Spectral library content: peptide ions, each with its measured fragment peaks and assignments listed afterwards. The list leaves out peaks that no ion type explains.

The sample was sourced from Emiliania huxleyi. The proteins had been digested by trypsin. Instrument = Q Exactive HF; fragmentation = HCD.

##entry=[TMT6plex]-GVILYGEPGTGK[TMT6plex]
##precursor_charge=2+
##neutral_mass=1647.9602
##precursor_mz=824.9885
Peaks
{136.076, 8} <immonium Y> / {230.170, 100} <cleaved tag> / {259.197, 9} <a1>
{287.192, 35} <b1> / {358.265, 33} <a2> / {376.276, 20} <y1>
{386.260, 50} <b2> / {433.297, 8} <y2> / {471.349, 8} <a3>
{499.344, 34} <b3> / {534.345, 4} <y3> / {584.433, 4} <a4>
{591.367, 3} <y4> / {612.428, 20} <b4> / {688.419, 33} <y5>
{775.492, 5} <b5> / {832.513, 4} <b6> / {874.484, 5} <y7>
{933.561, 3} <a7> / {961.557, 5} <b7> / {1037.547, 4} <y8>
Conf.: near certain

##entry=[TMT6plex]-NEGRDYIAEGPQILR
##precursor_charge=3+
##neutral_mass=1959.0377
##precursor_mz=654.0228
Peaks
{101.071, 4} <immonium Q> / {112.087, 4} <immonium R-NH3> / {136.076, 20} <immonium Y>
{158.093, 9} <y1-NH3> / {175.119, 32} <y1> / {230.170, 100} <cleaved tag>
{283.140, 5} <int(GPQ)> / {288.203, 4} <y2> / {343.693, 5} <b4²⁺>
{344.213, 9} <b1> / {401.207, 16} <b5²⁺> / {445.261, 5} <a2>
{473.256, 10} <b2> / {530.278, 5} <b3> / {539.280, 4} <b7²⁺>
{574.799, 7} <b8²⁺> / {639.320, 9} <b9²⁺> / {667.831, 10} <b10²⁺>
{683.420, 14} <y6> / {780.387, 4} <b12²⁺> / {784.379, 11} <b5-NH3>
{883.500, 9} <y8> / {947.444, 4} <b6-NH3> / {996.584, 3} <y9>
Conf.: near certain

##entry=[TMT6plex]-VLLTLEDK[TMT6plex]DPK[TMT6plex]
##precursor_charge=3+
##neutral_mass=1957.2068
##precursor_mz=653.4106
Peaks
{230.170, 100} <cleaved tag> / {301.244, 17} <a1> / {329.239, 27} <b1>
{376.276, 20} <y1> / {414.328, 2} <a2> / {442.323, 19} <b2>
{455.319, 2} <y2-H2O> / {473.311, 6} <y4²⁺> / {473.329, 79} <y2>
{555.407, 10} <b3> / {588.319, 4} <int(DK[TMT6plex]D)> / {638.445, 2} <b4-H2O>
{656.455, 6} <b4> / {717.361, 2} <int(EDK[TMT6plex]D)> / {743.450, 7} <b9²⁺>
{898.581, 2} <b6> / {1013.607, 5} <b7>
Conf.: near certain